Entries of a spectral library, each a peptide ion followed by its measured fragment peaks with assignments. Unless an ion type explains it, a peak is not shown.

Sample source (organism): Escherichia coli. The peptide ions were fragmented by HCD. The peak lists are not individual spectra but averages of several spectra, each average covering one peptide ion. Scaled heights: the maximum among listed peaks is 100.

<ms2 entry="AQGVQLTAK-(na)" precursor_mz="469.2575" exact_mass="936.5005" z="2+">
<productMz>738.412 849.445 183.077 200.103 866.470 257.125 424.734 101.071 582.323 425.229</productMz>
<ab>100 25 24 22 11 9 9 9 9 8</ab>
<ion>"y7" "y8-NH3" "b2-NH3" "b2" "y8" "b3" "y8-H2O++" "immonium Q" "y5" "y8-NH3++"</ion>
</ms2>
Match confidence: very strong, 99%

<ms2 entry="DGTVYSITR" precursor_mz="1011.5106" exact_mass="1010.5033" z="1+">
<productMz>896.481 175.119 993.497 355.161 373.170 274.103 605.254 276.166 622.321 994.481 112.087 536.235 86.097 518.225 389.252 459.258 639.352 738.413 623.269 476.284 157.108 136.076</productMz>
<ab>100 52 16 15 12 10 9 9 8 8 6 6 6 5 4 3 3 3 2 2 2 2</ab>
<ion>"y8" "y1" "parent-H2O" "b4-H2O" "b4" "b3" "b6-H2O" "y2" "y5-NH3" "parent-NH3" "immonium R-NH3" "b5" "immonium L/I" "b5-H2O" "y3" "y4-NH3" "y5" "y6" "b6" "y4" "y1-H2O" "immonium Y"</ion>
</ms2>
Match confidence: very strong, 99%